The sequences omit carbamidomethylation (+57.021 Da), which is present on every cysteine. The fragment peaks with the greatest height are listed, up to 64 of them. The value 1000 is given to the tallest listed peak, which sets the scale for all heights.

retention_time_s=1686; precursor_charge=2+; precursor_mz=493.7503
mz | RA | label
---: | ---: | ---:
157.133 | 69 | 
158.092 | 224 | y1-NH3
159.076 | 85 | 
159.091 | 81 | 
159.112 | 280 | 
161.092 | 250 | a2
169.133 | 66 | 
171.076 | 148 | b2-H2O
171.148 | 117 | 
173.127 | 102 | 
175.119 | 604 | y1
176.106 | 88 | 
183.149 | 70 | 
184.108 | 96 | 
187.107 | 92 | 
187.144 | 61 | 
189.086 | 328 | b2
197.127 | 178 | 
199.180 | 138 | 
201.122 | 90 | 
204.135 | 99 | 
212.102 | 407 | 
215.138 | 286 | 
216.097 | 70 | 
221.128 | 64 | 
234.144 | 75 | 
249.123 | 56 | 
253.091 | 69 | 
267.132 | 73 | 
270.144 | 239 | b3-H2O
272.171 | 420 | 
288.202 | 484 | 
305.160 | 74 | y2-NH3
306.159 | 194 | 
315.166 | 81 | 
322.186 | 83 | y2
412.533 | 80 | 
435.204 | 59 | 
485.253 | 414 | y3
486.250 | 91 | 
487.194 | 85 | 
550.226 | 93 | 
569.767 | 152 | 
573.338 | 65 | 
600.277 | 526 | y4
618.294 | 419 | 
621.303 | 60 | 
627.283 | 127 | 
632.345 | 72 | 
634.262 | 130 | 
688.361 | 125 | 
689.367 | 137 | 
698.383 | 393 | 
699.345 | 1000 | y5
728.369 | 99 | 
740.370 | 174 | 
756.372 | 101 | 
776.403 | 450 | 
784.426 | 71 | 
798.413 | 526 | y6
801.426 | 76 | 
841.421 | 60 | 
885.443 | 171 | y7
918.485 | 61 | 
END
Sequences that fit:
1. TSVVDYFR (confidence 99%)
Chemical formula: C45H67N11O14 | Calculated monoisotopic mass: 985.4869 Da | Mass error: -0.9 ppm | Matched intensity: 39% | Precursor neutral mass: 985.486 Da | Order not shown by the fragments: none

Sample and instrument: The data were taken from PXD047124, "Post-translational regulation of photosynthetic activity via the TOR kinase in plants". Sampled organism(s): Nicotiana benthamiana. The sample: material: leaf; treatment: AZD-8055 (TOR inhibitor); dose: 10 µM. Digestion was done with trypsin. These are HCD spectra acquired on Q Exactive.